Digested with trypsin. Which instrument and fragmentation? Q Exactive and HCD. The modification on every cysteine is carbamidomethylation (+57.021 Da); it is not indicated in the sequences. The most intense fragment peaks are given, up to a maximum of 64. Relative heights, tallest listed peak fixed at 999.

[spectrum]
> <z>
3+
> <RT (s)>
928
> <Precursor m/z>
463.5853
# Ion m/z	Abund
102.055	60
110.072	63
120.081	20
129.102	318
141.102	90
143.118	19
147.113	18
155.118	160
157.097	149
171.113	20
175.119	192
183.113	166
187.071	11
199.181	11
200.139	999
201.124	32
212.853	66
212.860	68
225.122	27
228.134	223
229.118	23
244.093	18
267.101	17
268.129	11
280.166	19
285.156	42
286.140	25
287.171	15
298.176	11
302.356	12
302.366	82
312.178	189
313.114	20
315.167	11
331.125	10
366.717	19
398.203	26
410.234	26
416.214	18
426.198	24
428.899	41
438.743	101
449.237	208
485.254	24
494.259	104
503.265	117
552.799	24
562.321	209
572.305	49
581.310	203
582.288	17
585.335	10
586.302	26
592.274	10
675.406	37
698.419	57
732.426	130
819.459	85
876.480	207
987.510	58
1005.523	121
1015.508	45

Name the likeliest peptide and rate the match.
NIGVEGSGIIHHR, probability 85% / NIGVEGSGILHHR, probability 10%
Mass alone cannot separate the I and L versions.

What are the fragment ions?
200.139: a2
129.102: int(GV-CO)
228.134: b2
562.321: y4
449.237: y3
876.480: y8
581.310: y11 2+
175.119: y1
312.178: y2
157.097: int(GV)
732.426: y6
1005.523: y9
503.265: y9 2+
494.259: y9-H2O 2+
438.743: y8 2+
819.459: y7
110.072: imm H
102.055: imm E
987.510: y9-H2O
572.305: y11-H2O 2+
285.156: b3
675.406: y5
201.124: int(VE-CO)
225.122: y3 2+
410.234: y7 2+
286.140: int(GVE)
552.799: y10 2+
229.118: int(VE)
171.113: int(IG)
366.717: y6 2+
143.118: int(IG-CO)
268.129: b3-NH3
315.167: int(GSGI)
187.071: int(EG)
331.125: int(EGSG)

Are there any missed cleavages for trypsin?
No site was missed.

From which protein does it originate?
DUF1574 domain-containing protein (JBK99_10635, A0AAN5Q2E5), residues 103 to 115 (other genes whose proteins hold it: 5).

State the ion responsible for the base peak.
m/z 200.139, ion a2, the first 2 residues (NI), charge 1+, minus CO.